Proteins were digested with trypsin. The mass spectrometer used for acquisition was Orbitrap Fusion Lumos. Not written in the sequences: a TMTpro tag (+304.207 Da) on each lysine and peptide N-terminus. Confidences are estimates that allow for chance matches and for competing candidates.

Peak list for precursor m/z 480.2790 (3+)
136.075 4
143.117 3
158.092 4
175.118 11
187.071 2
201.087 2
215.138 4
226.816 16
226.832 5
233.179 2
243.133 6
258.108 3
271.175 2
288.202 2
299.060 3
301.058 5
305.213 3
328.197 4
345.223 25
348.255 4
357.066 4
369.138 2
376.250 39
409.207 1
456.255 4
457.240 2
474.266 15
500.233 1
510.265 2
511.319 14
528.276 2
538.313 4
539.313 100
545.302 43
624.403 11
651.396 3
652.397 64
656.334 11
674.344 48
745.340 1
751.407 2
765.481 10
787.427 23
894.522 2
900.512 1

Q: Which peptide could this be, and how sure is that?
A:
- AYILEAEGIR 0.99

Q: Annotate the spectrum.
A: 136.075 imm(Y); 158.092 y1-NH3; 175.118 y1; 187.071 int(EG); 201.087 int(EA); 215.138 int(LE-CO); 243.133 int(LE); 258.108 int(AEG); 271.175 y2-NH3; 288.202 y2; 305.213 cleaved tag; 328.197 y3-NH3; 345.223 y3; 348.255 a1; 376.250 b1; 456.255 y4-H2O; 457.240 y4-NH3; 474.266 y4; 511.319 a2; 528.276 y5-NH3; 539.313 b2; 545.302 y5; 624.403 a3; 652.397 b3; 656.334 y6-H2O; 674.344 y6; 765.481 b4; 787.427 y7; 894.522 b5; 900.512 y8